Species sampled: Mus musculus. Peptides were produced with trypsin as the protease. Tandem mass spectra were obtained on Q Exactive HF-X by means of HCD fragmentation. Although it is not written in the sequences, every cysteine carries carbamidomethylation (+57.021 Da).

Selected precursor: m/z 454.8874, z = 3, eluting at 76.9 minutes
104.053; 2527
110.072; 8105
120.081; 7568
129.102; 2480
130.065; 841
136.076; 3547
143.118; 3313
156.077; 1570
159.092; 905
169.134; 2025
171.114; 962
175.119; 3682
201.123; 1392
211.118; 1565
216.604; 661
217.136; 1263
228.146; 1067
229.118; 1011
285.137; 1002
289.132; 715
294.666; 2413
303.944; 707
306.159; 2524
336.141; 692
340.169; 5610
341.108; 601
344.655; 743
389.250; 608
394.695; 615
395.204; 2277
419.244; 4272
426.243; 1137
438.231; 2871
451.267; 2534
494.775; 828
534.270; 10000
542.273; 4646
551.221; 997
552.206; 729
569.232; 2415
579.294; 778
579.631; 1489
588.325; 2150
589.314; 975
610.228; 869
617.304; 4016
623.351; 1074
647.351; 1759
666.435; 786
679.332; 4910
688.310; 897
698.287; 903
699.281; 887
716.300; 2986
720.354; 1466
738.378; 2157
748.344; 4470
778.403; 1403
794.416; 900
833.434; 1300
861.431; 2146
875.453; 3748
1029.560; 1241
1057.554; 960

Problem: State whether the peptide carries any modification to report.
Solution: No reportable modification.

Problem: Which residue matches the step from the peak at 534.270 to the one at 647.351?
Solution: The difference is 113.081, which corresponds to leucine or isoleucine (L/I), residue mass 113.084.

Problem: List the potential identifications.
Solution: NSHTEFLDIMR
Certainty: 99%

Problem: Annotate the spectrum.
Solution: 104.05 is immonium M; 110.07 is immonium H; 120.08 is immonium F; 175.12 is y1; 289.13 is y2-NH3; 306.16 is y2; 419.24 is y3; 534.27 is y4; 551.22 is b5-H2O; 552.21 is b5-NH3; 569.23 is b5; 647.35 is y5; 688.31 is a6; 698.29 is b6-H2O; 699.28 is b6-NH3; 716.30 is b6; 794.42 is y6

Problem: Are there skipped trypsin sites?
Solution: The peptide contains none.

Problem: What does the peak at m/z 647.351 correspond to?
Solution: m/z 647.351 is due to y5, that is, the last 5 residues (LDIMR), charge 1+.

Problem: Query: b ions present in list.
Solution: b5 and b6.

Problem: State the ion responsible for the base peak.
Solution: The m/z 534.270 peak is y4, meaning the last 4 residues (DIMR), charge 1+.